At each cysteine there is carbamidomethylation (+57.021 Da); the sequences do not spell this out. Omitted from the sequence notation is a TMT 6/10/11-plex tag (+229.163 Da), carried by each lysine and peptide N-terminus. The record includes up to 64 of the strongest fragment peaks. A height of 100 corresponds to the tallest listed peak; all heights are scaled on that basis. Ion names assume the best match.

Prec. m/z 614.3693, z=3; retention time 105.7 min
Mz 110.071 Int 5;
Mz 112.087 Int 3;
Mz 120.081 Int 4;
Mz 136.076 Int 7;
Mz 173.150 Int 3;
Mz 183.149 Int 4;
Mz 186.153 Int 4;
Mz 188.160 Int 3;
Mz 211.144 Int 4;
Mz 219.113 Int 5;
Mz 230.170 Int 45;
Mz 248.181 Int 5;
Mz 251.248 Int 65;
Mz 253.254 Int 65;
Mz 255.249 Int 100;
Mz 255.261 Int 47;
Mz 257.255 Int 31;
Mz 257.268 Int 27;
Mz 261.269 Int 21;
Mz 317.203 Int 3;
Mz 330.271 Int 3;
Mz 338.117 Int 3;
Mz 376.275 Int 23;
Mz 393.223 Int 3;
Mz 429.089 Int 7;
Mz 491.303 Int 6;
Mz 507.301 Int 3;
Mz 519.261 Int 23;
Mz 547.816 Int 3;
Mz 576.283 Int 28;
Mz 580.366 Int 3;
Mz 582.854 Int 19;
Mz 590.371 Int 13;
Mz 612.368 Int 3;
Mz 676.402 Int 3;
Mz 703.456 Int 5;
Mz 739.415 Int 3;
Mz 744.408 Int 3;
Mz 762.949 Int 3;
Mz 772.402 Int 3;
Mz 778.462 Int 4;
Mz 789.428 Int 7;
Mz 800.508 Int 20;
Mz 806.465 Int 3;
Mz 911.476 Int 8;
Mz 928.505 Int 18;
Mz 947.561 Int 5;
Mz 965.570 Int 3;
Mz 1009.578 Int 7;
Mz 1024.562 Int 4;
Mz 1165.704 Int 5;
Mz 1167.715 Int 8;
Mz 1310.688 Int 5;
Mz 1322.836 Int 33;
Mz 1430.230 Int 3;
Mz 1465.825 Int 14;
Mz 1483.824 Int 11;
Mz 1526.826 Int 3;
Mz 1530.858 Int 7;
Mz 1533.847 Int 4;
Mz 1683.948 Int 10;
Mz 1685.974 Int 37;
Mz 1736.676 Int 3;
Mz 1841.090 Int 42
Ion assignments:
immonium R-NH3	112.09
cleaved tag	230.17
b1	317.20
y1	376.28
y2	491.30
b3	519.26
b4	576.28
y3	590.37
y4	703.46
a6	744.41
y12(2+)	762.95
b6	772.40
y5	800.51
b7-NH3	911.48
b7	928.51
b8-NH3	1024.56
y10	1322.84
b12	1465.83
parent	1841.09
Candidates, best first: {"SSDGPVRLPIVDK": "99%"}
Error: +2.0 ppm | Intensity explained: 34% | Cleavages seen: 10 of 12 | Species: Cyprinodon variegatus | Neutral mass: 1840.086 Da | Order not shown by the fragments: S2-D3, P5-V6

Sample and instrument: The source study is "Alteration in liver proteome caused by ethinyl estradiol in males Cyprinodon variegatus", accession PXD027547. Sample organism: Cyprinodon variegatus. The proteins were cleaved with trypsin. MS used: LTQ Orbitrap Elite.